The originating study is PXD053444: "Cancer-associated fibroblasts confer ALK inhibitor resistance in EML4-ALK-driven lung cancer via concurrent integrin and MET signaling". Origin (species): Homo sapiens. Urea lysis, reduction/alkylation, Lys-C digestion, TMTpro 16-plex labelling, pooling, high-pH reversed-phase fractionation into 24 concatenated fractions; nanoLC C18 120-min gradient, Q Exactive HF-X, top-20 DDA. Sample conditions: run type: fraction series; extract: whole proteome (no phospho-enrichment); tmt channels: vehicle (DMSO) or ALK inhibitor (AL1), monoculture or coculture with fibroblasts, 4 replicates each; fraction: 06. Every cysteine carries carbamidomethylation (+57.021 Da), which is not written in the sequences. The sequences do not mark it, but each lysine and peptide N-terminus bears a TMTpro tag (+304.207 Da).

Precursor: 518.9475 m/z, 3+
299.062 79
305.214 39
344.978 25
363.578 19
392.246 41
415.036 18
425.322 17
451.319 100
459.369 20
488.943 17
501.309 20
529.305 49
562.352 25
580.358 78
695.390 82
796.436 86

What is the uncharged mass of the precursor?
Mass (neutral) 1553.821 Da, computed as (m/z − 1.00728) × 3.

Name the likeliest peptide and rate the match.
SHTETDEK
Confidence in the match: 99%

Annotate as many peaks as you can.
451.32 y1; 580.36 y2; 695.39 y3; 796.44 y4; 392.25 b1; 529.31 b2; 562.35 y2-18; 501.31 a2; 305.21 tag ion